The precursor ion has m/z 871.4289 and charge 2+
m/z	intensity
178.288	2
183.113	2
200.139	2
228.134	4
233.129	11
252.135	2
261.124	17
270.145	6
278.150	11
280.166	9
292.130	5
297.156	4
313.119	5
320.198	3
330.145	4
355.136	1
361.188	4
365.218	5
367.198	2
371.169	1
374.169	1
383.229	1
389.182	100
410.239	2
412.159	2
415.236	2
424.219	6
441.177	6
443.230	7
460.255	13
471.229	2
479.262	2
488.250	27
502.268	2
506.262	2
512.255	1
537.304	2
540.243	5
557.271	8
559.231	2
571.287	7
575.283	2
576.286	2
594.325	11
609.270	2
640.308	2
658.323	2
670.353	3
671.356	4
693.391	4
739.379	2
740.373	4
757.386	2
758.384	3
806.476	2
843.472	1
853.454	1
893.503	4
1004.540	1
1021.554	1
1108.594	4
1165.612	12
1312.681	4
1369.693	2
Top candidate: GGSGGGGFGSQSLVGLGGYK
Confidence in the match: secure, 99%
Chemical formula: C75H116N22O26
Theoretical neutral mass: 1740.8431 Da
Precursor error: +0.1 ppm
From protein: Keratin, type II cytoskeletal 2 epidermal (Krt2, Q3TTY5)
Protein's organism: Mus musculus
Observed mass: 1740.843 Da
Annotation:
- 355.136: b6-H2O
- 367.198: y3
- 412.159: b7-H2O
- 424.219: y4
- 537.304: y5
- 559.231: b8-H2O
- 594.325: y6
- 693.391: y7
- 806.476: y8
- 893.503: y9
- 1004.540: y10-NH3
- 1021.554: y10
- 1108.594: y11
- 1165.612: y12
- 1312.681: y13
- 1369.693: y14

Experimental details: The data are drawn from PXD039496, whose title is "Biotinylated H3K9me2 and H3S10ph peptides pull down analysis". The sample analysed here came from Mus musculus. Recorded for this sample: strain: EGFP-SSC cell line; material: spermatogonial stem cell lysate; treatment: H3K9me2 peptide bait; time: 48 h differentiation co-culture; extract: biotin-streptavidin peptide pull-down, on-bead digest. Digest: trypsin. Measured on Orbitrap Fusion Lumos. The software merged each recognised isotope cluster into one peak at charge 1.